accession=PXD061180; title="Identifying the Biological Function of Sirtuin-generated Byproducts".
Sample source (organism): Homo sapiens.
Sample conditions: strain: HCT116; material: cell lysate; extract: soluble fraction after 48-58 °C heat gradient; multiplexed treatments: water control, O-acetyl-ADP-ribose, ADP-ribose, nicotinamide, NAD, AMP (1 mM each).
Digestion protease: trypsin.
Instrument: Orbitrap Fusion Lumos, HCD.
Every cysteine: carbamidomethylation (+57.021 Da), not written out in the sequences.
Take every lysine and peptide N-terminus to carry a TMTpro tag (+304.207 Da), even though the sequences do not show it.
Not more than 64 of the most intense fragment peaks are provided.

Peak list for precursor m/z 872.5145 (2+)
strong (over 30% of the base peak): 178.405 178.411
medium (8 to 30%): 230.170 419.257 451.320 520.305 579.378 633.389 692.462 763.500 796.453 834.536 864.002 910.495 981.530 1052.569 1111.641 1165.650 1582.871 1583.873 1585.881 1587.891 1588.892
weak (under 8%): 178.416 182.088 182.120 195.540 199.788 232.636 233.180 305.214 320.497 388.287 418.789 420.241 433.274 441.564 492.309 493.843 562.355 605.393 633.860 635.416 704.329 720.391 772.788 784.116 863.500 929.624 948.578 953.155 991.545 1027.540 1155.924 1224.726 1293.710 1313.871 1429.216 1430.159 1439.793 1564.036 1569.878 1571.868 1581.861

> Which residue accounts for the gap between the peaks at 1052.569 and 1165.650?
A gap of 113.081 fits leucine or isoleucine (L/I), residue mass 113.084.

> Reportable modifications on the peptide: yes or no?
The answer is no.

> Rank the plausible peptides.
NTIYNAAIQK (99%)

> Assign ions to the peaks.
305.214 is whole tag; 419.257 is b1; 451.320 is y1; 492.309 is a2; 520.305 is b2; 562.355 is y2-NH3; 579.378 is y2; 605.393 is a3; 633.389 is b3; 692.462 is y3; 763.500 is y4; 796.453 is b4; 834.536 is y5; 864.002 is precursor-NH3++; 910.495 is b5; 948.578 is y6; 981.530 is b6; 1052.569 is b7; 1111.641 is y7; 1165.650 is b8; 1224.726 is y8; 1293.710 is b9

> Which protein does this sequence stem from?
Protein arginine N-methyltransferase 9 (PRMT9, Q6P2P2), residues 163 to 172.